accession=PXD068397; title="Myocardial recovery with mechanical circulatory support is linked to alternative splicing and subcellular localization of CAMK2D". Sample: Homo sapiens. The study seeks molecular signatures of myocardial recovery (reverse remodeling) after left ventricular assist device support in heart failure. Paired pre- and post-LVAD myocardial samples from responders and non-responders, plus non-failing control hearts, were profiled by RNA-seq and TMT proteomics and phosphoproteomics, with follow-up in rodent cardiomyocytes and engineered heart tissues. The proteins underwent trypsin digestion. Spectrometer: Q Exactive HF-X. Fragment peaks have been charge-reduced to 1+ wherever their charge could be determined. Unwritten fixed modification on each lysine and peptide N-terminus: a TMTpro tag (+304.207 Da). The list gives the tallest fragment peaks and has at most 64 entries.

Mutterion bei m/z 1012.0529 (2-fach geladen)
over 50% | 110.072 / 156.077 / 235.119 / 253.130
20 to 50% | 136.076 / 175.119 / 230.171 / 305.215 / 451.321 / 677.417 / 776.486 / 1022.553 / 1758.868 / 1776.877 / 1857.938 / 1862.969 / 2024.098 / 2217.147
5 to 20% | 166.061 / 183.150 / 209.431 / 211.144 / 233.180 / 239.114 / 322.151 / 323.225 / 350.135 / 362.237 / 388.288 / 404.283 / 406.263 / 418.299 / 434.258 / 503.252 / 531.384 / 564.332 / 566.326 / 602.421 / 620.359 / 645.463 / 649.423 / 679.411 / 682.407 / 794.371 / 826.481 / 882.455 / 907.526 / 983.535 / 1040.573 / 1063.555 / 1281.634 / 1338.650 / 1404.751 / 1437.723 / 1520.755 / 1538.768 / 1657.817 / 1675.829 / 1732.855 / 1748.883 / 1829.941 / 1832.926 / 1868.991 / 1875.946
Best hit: GFGIFVDSVDSGSK, probability 0.90
PTMs: only the fixed ones | Molecular formula: C79[13C]14H145N17[15N]4O28 | Calculated mass: 2022.0919 Da | Share of listed intensity explained: 9% | Backbone bonds with an ion: 7 of 13 | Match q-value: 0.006 | Protein: Rap guanine nucleotide exchange factor 2 (RAPGEF2, Q9Y4G8) | Protein positions: 408-421 | Precursor neutral mass: 2022.091 Da | Residues the ladder does not order: F2-G3, V6-D7, S8-D10, S11-S13
Peak labels: {"305.215": "whole tag", "362.237": "b1", "451.321": "y1", "566.326": "b3", "679.411": "b4", "682.407": "y4", "826.481": "b5", "983.535": "y7", "1040.573": "b7"}